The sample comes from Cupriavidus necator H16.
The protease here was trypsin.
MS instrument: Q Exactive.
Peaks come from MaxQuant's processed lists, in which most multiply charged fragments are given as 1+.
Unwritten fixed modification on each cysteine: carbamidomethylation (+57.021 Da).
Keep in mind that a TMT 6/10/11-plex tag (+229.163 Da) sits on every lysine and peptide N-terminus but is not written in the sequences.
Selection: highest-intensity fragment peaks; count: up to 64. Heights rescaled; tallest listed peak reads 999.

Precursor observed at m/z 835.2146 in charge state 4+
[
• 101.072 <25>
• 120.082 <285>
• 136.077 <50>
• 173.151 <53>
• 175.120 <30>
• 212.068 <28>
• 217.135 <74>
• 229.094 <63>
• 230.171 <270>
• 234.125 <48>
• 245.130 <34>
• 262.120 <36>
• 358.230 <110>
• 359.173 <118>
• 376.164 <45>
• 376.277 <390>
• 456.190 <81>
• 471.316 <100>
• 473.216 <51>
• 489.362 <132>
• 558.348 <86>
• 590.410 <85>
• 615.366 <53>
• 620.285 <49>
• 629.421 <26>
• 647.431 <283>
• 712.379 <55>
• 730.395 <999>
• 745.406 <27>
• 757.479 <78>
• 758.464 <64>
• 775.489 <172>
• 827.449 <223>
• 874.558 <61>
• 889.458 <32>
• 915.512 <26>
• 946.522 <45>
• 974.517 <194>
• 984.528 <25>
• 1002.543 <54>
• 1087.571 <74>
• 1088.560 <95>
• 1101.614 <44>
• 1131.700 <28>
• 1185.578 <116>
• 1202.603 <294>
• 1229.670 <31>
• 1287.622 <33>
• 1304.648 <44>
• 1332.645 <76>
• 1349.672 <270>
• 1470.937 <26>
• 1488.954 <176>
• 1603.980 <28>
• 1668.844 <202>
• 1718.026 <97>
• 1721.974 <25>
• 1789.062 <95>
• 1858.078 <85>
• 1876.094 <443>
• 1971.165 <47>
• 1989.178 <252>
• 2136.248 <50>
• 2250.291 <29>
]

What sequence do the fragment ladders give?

From precursor m/z 835.2146 and charge 4+, the neutral mass comes to 3336.829 Da.

y series read C-terminus first; origin at water plus a proton (19.018):
y1 376.277: +357.259 = K(+229.16)
y2 489.362: +113.085 = L/I
y3 590.410: +101.048 = T
y4 647.431: +57.021 = G
y5 775.489: +128.058 = Q
y6 874.558: +99.069 = V
y? 1131.700: +257.142 = a gap consistent with R + T
y? 1488.954: +357.254 = K(+229.16)
y? 1603.980: +115.026 = D
y? 1718.026: +114.046 = N
y? 1789.062: +71.036 = A
y? 1876.094: +87.032 = S
y? 1989.178: +113.084 = L/I
y? 2136.248: +147.070 = F
y? 2250.291: +114.043 = N
Spacing between the final y ion and MH+: 1087.55 = an open gap

b series, read from the N-terminus, beginning at a proton (1.007):
b1 358.230: +357.223 = Q with the terminal +229.16
b2 471.316: +113.086 = L/I
b3 558.348: +87.032 = S
b4 615.366: +57.018 = G
b5 730.395: +115.029 = D
b6 827.449: +97.054 = P
b7 974.517: +147.068 = F
b8 1088.560: +114.043 = N
b9 1202.603: +114.043 = N
b10 1349.672: +147.069 = F

What the steps support is QLSGDPFNNFLSANDK{257.142}VQGTLK; they leave the rest open. Mass does not tell L from I, so L stands for either.

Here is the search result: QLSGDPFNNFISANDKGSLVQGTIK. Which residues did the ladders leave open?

257.142: GSL, 257.138 by calculation
Its calculated mass is 3336.829 Da, and the precursor gives 3336.829.

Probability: 99%
Labelled peaks: y1 376.277, y2 489.362, y3 590.410, y4 647.431, y5 775.489, y6 874.558, y9 1131.700, y10 1488.954, y11 1603.980, y12 1718.026, y13 1789.062, y14 1876.094, y15 1989.178, y16 2136.248, y17 2250.291, b1 358.230, b2 471.316, b3 558.348, b4 615.366, b5 730.395, b6 827.449, b7 974.517, b8 1088.560, b9 1202.603, b10 1349.672, y4-18 629.421, y5-18 757.479, y5-17 758.464, y10-18 1470.937, y14-18 1858.078, y15-18 1971.165, b5-18 712.379, b9-17 1185.578, b10-17 1332.645, a7 946.522, int. PF-28 217.135, int. NN 229.094, int. FN-28 234.125, int. PF 245.130, int. FN 262.120, int. PFN 359.173, int. FNN 376.164, int. PFNN 473.216, int. PFNNF 620.285, imm Q 101.072, imm F 120.082, tag ion 230.171